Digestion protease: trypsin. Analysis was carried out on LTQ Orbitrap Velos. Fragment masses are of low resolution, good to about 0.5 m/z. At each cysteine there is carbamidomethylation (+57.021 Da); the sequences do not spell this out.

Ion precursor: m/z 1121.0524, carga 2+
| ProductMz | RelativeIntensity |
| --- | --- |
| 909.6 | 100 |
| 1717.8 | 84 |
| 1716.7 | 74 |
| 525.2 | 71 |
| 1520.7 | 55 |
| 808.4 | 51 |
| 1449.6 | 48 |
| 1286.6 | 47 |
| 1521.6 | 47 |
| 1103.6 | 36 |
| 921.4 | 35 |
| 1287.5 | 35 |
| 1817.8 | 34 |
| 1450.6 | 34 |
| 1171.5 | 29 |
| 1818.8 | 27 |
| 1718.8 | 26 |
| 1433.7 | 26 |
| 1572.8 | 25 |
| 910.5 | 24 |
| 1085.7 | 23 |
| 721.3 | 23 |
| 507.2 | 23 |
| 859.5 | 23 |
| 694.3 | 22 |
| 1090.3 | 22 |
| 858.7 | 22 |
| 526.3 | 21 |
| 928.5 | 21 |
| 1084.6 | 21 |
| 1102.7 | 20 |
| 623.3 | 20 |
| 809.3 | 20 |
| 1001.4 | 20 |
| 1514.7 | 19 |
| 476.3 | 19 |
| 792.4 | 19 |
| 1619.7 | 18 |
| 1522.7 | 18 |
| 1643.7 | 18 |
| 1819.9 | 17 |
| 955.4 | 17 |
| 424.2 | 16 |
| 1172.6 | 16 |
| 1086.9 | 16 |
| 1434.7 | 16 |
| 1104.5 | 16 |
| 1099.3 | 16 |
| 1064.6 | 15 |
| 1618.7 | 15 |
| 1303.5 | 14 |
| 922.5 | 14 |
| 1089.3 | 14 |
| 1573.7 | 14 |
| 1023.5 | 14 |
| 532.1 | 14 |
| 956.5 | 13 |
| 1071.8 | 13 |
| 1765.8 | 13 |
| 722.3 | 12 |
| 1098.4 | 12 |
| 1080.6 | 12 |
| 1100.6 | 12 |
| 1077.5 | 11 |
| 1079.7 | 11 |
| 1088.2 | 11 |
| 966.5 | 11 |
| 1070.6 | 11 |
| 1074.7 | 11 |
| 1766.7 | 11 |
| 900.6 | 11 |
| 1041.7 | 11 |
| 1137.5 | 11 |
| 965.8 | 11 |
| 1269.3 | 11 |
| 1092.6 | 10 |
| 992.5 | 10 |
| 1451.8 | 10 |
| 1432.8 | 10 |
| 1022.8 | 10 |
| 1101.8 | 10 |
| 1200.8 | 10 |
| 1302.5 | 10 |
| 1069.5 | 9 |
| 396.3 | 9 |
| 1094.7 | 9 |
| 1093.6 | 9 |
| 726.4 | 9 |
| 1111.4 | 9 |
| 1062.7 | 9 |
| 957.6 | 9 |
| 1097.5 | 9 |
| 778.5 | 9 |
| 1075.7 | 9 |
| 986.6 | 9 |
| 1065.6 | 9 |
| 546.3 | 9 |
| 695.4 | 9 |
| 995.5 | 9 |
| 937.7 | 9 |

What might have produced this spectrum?
* [Gln->pyro-Glu]-QQAITPVAYDSYLNAFTDLK (confidence 99%)

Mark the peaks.
476.3 is y4, 623.3 is y5, 694.3 is y6, 808.4 is y7, 921.4 is y8, 1084.6 is y9, 1171.5 is y10, 1286.6 is y11, 1449.6 is y12, 1520.7 is y13, 1619.7 is y14, 1716.7 is y15, 1817.8 is y16, 909.6 is y16++, 1001.4 is y18++, 424.2 is b4, 525.2 is b5, 721.3 is b7, 792.4 is b8, 955.4 is b9, 1070.6 is b10, 1433.7 is b13, 1618.7 is b15, 1765.8 is b16, 507.2 is b5-H2O, 1302.5 is b12-H2O, 1303.5 is b12-NH3, 526.3 is b5 M+1, 695.4 is y6 M+1, 722.3 is b7 M+1, 809.3 is y7 M+1, 922.5 is y8 M+1, 956.5 is b9 M+1, 1172.6 is y10 M+1, 1287.5 is y11 M+1, 1434.7 is b13 M+1, 1450.6 is y12 M+1, 1521.6 is y13 M+1, 1717.8 is y15 M+1, 1766.7 is b16 M+1, 1818.8 is y16 M+1